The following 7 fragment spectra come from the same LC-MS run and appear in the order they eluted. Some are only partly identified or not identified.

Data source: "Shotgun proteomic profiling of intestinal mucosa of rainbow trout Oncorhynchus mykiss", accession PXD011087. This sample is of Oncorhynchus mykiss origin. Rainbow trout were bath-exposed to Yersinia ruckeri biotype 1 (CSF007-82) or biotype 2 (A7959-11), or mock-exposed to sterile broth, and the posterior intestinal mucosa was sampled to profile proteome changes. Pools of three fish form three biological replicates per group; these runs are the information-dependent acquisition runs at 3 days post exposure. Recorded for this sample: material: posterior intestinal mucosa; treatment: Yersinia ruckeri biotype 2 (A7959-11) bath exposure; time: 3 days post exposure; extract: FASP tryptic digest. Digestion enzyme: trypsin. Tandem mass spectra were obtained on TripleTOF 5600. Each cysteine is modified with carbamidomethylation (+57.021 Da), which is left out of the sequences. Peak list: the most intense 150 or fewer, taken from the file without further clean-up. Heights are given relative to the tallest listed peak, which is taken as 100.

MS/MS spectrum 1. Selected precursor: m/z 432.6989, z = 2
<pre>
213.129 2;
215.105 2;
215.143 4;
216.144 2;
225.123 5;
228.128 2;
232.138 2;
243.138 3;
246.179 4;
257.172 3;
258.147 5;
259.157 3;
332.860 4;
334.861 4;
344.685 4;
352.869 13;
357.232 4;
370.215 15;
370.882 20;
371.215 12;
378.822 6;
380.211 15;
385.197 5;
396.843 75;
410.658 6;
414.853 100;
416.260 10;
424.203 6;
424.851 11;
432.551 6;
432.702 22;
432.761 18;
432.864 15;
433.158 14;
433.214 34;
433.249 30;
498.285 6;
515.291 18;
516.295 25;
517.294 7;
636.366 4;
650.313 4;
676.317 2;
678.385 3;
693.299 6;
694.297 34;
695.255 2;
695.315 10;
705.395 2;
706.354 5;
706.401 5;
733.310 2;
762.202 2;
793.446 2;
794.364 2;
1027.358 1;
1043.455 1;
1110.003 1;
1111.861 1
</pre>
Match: unassigned
Precursor neutral mass: 863.383 Da

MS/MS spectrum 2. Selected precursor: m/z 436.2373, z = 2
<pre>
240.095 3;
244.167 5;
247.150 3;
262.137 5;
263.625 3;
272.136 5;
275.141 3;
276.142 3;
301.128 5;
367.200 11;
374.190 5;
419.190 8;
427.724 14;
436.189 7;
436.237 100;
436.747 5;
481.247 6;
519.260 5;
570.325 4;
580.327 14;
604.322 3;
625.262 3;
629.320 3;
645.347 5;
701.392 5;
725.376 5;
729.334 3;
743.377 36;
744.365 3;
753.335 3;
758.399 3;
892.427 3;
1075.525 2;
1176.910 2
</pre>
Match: KYVNYGK (0.50); else other (0.50)
Precursor neutral mass: 870.460 Da
Identified fragments: 436.237 -> p++; 743.377 -> y6; 427.724 -> p-NH3++; 367.200 -> y3; 481.247 -> y4; 725.376 -> b6; 275.141 -> b2-NH3

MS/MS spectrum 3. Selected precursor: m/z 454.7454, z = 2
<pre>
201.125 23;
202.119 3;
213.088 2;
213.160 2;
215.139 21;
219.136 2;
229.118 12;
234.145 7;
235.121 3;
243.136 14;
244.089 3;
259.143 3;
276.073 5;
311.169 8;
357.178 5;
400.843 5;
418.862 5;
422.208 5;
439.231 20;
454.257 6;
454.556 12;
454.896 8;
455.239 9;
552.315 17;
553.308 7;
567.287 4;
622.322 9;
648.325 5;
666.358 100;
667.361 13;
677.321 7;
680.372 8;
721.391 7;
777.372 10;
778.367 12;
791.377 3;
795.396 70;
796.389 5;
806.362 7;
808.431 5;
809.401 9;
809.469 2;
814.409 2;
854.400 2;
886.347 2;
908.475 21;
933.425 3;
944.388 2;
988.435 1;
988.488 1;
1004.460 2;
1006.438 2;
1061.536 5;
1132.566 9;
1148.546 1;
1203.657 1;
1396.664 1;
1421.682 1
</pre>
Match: IENIYTR (0.70); else other (0.30)
Precursor neutral mass: 907.476 Da
Identified fragments: 666.358 -> y5; 795.396 -> y6; 215.139 -> a2; 439.231 -> y3; 552.315 -> y4; 243.136 -> b2; 667.361 -> y5 iso1; 422.208 -> y3-NH3; 357.178 -> b3; 259.143 -> y2-NH3

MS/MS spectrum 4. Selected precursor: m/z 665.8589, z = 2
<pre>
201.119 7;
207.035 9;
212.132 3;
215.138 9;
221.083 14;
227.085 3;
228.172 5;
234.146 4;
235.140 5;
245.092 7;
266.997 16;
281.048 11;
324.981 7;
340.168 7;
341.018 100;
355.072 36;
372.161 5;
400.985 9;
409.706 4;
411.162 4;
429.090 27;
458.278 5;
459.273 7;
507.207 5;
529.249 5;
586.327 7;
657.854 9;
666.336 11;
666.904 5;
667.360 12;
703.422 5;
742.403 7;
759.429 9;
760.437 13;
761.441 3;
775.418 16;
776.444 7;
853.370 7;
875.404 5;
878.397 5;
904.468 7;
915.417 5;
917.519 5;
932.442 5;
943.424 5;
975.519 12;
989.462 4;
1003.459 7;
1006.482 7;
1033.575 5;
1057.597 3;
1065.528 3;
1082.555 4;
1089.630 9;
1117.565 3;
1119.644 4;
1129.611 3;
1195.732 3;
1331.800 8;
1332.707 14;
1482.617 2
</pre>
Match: not identified
Precursor neutral mass: 1329.703 Da

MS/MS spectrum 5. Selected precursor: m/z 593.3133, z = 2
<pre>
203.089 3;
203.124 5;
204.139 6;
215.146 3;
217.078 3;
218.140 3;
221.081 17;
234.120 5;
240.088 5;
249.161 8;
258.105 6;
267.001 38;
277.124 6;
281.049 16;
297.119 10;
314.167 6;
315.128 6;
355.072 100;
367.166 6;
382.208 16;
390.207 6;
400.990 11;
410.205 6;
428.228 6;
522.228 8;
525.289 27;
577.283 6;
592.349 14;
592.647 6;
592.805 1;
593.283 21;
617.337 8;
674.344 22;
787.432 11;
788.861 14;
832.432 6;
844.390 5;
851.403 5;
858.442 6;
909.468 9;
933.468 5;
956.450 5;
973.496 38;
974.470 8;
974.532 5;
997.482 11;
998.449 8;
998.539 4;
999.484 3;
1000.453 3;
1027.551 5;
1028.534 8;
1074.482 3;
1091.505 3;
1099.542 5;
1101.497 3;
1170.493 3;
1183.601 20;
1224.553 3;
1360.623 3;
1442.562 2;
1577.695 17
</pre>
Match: none found
Precursor neutral mass: 1184.612 Da

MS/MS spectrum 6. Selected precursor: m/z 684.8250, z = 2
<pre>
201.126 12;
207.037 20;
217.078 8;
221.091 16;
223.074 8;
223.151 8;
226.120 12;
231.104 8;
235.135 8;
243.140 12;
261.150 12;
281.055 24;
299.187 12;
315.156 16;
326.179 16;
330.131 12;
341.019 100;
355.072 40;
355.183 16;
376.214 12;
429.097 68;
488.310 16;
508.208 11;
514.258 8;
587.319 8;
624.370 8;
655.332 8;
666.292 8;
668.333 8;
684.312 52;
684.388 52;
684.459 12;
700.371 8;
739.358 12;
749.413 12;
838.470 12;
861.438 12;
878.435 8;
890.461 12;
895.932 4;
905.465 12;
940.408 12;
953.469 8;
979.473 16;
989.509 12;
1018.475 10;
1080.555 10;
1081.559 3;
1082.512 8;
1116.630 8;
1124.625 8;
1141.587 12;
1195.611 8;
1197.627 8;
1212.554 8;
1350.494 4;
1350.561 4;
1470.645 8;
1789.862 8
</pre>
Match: no reliable match
Precursor neutral mass: 1367.635 Da

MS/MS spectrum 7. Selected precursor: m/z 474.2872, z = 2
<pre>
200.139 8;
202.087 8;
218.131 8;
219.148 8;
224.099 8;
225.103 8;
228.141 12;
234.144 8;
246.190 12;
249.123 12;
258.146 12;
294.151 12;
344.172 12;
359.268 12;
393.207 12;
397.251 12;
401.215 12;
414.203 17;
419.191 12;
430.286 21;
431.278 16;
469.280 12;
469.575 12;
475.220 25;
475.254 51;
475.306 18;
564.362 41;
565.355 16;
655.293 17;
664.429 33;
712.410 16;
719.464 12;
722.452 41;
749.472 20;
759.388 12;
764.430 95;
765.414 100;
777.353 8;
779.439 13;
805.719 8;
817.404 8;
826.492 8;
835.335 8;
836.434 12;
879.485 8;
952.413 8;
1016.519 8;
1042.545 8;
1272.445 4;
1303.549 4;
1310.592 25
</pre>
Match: no reliable match
Precursor neutral mass: 946.560 Da